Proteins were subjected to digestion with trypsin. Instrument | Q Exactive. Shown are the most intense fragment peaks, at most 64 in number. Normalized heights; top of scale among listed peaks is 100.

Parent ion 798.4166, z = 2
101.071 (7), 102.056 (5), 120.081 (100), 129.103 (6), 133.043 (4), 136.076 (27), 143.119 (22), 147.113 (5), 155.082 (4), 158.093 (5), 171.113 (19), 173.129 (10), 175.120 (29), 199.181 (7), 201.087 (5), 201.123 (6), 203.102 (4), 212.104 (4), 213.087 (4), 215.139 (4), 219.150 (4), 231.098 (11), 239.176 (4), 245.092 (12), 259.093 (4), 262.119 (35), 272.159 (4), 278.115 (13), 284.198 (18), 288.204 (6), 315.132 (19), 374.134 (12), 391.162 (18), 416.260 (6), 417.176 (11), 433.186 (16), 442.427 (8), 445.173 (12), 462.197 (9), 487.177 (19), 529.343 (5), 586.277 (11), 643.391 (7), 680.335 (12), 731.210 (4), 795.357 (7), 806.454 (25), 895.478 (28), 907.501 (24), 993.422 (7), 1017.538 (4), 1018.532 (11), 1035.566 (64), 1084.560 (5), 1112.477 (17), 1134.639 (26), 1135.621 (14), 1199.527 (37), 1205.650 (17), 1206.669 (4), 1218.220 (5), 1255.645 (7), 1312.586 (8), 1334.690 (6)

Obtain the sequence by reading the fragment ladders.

Charge 2+ and m/z 798.4166 put the neutral mass of the precursor at 1594.819 Da.

Start at 19.018 (water plus a proton) and follow the y series from the C-terminus:
y1 175.120: +156.102 = R
y2 288.204: +113.084 = L/I
y3 416.260: +128.056 = Q
y4 529.343: +113.083 = L/I
y5 643.391: +114.048 = N
y6 806.454: +163.063 = Y
y7 907.501: +101.047 = T
y8 1035.566: +128.065 = Q
y9 1134.639: +99.073 = V
MH+ minus the last y ion: 461.19 = residues not identified by this step

b ladder from the N-terminus, baseline proton = 1.007:
b2 262.119: +261.112 = a mass that would fit F + N
b3 391.162: +129.043 = E
b4 462.197: +71.035 = A

What the steps support is [261.112]EAVQTYNLQLR; they leave the rest open. L = Leu or Ile.

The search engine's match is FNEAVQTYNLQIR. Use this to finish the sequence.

261.112 = FN (calculated 261.111)
Total: 1594.810 Da calculated, 1594.819 Da from the precursor.

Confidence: 99%
Ions assigned: imm. F at 120.081, y(8) at 1035.566, b(2) at 262.119, y(1) at 175.120, imm. Y at 136.076, y(9) at 1134.639, y(6) at 806.454, y(7) at 907.501, internal AV-CO at 143.119, internal AV at 171.113, internal NEA at 315.132, b(3) at 391.162, y(10) at 1205.650, internal YN at 278.115, b(2)-NH3 at 245.092, b(3)-NH3 at 374.134, b(4)-NH3 at 445.173, y(8)-NH3 at 1018.532, b(4) at 462.197, imm. Q at 101.071, y(5) at 643.391, y(3) at 416.260, y(11) at 1334.690, y(2) at 288.204, internal EA at 201.087, imm. E at 102.056, y(1)-NH3 at 158.093, y(4) at 529.343, y(8)-H2O at 1017.538